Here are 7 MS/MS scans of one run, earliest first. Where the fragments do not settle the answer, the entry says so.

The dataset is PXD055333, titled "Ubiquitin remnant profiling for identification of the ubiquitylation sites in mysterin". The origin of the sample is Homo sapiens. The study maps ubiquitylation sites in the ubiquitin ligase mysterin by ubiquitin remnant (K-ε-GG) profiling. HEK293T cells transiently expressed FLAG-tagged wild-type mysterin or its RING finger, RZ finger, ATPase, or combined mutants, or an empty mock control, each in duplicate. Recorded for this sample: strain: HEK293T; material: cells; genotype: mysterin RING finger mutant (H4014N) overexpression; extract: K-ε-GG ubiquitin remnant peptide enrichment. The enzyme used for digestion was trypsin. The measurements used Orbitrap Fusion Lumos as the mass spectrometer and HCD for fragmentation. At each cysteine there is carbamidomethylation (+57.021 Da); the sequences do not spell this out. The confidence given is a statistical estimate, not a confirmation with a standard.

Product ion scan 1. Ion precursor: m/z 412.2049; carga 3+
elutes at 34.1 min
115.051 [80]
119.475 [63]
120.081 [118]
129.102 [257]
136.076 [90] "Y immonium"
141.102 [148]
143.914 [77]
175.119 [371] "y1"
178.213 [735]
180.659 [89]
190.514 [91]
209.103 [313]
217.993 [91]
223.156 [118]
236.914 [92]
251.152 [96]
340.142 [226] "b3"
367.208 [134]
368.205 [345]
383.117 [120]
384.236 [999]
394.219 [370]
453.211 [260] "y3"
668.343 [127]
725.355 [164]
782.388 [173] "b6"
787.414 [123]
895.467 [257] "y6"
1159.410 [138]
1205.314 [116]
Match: MAHISK(+114.04)YDR (good)
Modifications: a diglycine remnant of ubiquitin on K6
Backbone bonds with an ion: 3 of 8

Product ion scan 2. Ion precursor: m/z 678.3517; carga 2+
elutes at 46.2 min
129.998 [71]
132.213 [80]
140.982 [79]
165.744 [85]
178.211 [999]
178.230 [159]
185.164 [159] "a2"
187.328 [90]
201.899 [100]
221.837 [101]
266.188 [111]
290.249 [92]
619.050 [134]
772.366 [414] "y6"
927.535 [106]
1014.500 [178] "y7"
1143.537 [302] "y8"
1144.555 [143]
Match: IVEK(+114.04)GFYTER (good)
Modifications: a diglycine remnant of ubiquitin on K4
Backbone bonds with an ion: 3 of 9

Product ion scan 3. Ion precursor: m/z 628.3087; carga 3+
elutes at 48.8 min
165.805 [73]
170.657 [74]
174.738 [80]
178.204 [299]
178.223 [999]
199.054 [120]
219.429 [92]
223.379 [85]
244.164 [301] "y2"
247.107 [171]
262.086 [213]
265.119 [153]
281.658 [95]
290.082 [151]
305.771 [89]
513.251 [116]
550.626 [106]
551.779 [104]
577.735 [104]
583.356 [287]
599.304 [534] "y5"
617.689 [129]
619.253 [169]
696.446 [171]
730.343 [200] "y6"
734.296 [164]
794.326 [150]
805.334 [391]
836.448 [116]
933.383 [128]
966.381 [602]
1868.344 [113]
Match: QLHFQEK(+114.04)QMPEEPK (tentative)

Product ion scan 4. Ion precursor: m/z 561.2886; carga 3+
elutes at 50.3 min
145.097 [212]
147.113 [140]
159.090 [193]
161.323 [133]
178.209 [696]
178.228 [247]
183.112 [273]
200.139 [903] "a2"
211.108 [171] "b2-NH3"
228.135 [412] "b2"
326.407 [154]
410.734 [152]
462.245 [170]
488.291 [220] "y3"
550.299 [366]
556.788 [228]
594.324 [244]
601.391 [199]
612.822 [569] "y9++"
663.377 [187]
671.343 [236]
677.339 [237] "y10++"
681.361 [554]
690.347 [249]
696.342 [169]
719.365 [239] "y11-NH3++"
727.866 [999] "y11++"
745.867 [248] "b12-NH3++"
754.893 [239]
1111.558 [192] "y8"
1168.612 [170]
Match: NLTELEDEHLAK(+114.04)R (good)
Modifications: a diglycine remnant of ubiquitin on K12
Backbone bonds with an ion: 5 of 12

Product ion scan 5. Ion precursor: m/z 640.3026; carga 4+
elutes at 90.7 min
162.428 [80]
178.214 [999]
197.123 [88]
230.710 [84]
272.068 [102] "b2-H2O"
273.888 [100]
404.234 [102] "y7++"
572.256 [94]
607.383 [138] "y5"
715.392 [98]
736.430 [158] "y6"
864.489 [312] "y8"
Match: ECYPK(+114.04)DMHCIFVGAESLFLK (tentative)

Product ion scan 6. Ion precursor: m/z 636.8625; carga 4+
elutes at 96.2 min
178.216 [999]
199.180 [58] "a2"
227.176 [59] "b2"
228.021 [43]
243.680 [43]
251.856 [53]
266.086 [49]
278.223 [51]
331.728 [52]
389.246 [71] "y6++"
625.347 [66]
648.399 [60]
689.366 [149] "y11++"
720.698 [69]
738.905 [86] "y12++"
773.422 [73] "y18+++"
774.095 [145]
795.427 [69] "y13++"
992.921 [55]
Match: LIPFLEK(+114.04)LVELNEDVRPHIR (good)
Modifications: a diglycine remnant of ubiquitin on K7
Backbone bonds with an ion: 5 of 19

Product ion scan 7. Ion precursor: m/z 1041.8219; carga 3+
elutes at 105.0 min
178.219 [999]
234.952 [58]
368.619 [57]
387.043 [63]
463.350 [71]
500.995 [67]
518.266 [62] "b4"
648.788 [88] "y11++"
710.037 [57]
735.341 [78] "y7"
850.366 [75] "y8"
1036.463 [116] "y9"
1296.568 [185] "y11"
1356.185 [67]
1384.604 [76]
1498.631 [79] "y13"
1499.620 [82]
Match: LFEQILK(+114.04)AEYEFDSPYWDDISDSAK (good)
Modifications: a diglycine remnant of ubiquitin on K7
Backbone bonds with an ion: 6 of 24